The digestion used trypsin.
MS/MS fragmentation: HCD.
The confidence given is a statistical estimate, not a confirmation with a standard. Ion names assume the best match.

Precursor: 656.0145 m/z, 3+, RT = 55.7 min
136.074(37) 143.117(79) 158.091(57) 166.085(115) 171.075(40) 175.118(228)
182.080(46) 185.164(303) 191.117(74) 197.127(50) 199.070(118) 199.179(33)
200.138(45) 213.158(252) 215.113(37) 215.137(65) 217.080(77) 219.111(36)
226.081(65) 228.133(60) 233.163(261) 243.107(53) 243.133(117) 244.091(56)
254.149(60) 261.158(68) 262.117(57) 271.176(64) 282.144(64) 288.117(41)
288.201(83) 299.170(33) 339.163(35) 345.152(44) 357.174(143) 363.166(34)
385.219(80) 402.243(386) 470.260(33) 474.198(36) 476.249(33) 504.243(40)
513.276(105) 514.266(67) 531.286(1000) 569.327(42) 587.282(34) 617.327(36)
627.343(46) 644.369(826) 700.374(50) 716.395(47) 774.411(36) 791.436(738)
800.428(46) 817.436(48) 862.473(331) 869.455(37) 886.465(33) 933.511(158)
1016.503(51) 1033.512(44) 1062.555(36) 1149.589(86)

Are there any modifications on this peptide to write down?
No.

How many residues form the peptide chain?
The peptide is 17 residues long.

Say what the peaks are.
y1-NH3: 158.091
y1: 175.118
a2: 185.164
internal AF-CO: 191.117
internal SE-H2O: 199.070
internal NL-CO: 200.138
b2: 213.158
internal LE-CO: 215.137
internal SE: 217.080
internal AF: 219.111
internal EN-H2O: 226.081
internal NL: 228.133
internal FI-CO: 233.163
internal LE: 243.133
internal EN: 244.091
internal FI: 261.158
internal NF: 262.117
y2-NH3: 271.176
internal SEA: 288.117
y2: 288.201
internal LEN-H2O: 339.163
internal NFT-H2O: 345.152
internal LEN: 357.174
internal NFT: 363.166
y3-NH3: 385.219
y3: 402.243
internal LLEN: 470.260
internal LENF: 504.243
y4-H2O: 513.276
y4: 531.286
b5: 569.327
y5-NH3: 627.343
y5: 644.369
b6: 716.395
y6-NH3: 774.411
y6: 791.436
b7: 817.436
y7: 862.473
b8-H2O: 886.465
y8: 933.511
b9: 1033.512
y9: 1062.555
y10: 1149.589

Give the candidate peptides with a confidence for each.
VLLENFTSEAAFIENLR (0.99)

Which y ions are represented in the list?
y1, y2, y3, y4, y5, y6, y7, y8, y9 and y10.

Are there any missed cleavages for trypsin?
No missed cleavages.

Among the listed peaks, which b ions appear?
b2, b5, b6, b7 and b9.